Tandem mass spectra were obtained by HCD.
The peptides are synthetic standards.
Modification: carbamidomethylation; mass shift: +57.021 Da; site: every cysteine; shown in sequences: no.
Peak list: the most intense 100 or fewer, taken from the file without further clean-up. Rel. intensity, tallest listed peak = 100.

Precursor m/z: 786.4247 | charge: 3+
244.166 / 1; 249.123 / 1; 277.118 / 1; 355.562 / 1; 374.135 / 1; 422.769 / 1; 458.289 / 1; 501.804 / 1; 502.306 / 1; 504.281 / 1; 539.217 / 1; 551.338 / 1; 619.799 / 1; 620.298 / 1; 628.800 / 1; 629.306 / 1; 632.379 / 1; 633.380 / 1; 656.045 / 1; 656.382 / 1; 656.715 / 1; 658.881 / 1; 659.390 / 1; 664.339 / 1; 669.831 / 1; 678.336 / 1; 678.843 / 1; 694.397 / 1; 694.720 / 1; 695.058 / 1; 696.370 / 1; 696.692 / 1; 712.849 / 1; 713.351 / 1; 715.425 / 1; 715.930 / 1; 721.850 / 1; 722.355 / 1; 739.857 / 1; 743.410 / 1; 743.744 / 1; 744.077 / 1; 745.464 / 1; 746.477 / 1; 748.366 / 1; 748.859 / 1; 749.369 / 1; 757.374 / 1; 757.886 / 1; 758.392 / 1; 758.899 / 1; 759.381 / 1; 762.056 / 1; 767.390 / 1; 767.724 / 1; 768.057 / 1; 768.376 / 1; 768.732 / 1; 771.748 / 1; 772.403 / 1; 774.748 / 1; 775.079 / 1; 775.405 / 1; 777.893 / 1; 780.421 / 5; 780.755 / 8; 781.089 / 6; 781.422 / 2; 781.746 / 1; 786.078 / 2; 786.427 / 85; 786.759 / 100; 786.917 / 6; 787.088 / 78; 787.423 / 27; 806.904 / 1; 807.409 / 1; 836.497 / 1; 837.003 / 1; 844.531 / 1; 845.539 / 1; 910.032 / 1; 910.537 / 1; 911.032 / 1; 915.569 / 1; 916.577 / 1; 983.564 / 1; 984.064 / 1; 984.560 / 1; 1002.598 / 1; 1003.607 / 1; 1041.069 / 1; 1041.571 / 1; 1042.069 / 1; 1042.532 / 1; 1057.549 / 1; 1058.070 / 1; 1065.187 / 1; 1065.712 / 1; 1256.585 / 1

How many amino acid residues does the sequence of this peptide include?
Its length is 20 residues.

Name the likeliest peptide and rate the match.
* EFDFFNKITNVSAVIKPYPK (secure, 99%)

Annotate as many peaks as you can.
244.17 = y2 | 249.12 = a2 | 277.12 = b2 | 374.14 = b3-H2O | 422.77 = y7²⁺ | 458.29 = y8²⁺ | 501.80 = y9²⁺ | 502.31 = IKPY internal | 504.28 = y4 | 539.22 = b4 | 551.34 = y10²⁺ | 619.80 = b10-H2O²⁺ | 620.30 = b10-H2O²⁺ isotope | 628.80 = b10²⁺ | 629.31 = b10²⁺ isotope | 632.38 = y5 | 633.38 = y5 isotope | 656.05 = y17³⁺ | 656.38 = y17³⁺ isotope | 656.72 = y17³⁺ 2nd isotope | 658.88 = y12²⁺ | 669.83 = b11-NH3²⁺ | 678.34 = b11²⁺ | 678.84 = b11²⁺ isotope | 712.85 = b12-H2O²⁺ | 713.35 = b12-H2O²⁺ isotope | 715.43 = y13²⁺ | 715.93 = y13²⁺ isotope | 721.85 = b12²⁺ | 722.36 = b12²⁺ isotope | 743.41 = y19³⁺ | 743.74 = y19³⁺ isotope | 744.08 = y19³⁺ 2nd isotope | 745.46 = y6 | 748.37 = b13-H2O²⁺ | 757.37 = b13²⁺ | 780.42 = prec-H2O³⁺ | 780.76 = prec-H2O³⁺ isotope | 781.09 = prec-H2O³⁺ 2nd isotope | 781.42 = prec-H2O³⁺ 3rd isotope | 786.43 = prec³⁺ | 786.76 = prec³⁺ isotope | 787.09 = prec³⁺ 2nd isotope | 787.42 = prec³⁺ 3rd isotope | 806.90 = b14²⁺ | 807.41 = b14²⁺ isotope | 836.50 = y15²⁺ | 837.00 = y15²⁺ isotope | 844.53 = y7 | 845.54 = y7 isotope | 910.03 = y16²⁺ | 910.54 = y16²⁺ isotope | 911.03 = y16²⁺ 2nd isotope | 915.57 = y8 | 916.58 = y8 isotope | 983.56 = y17²⁺ | 984.06 = y17²⁺ isotope | 984.56 = y17²⁺ 2nd isotope | 1002.60 = y9 | 1003.61 = y9 isotope | 1041.07 = y18²⁺ | 1041.57 = y18²⁺ isotope | 1042.07 = y18²⁺ 2nd isotope | 1057.55 = b18²⁺ | 1256.59 = b10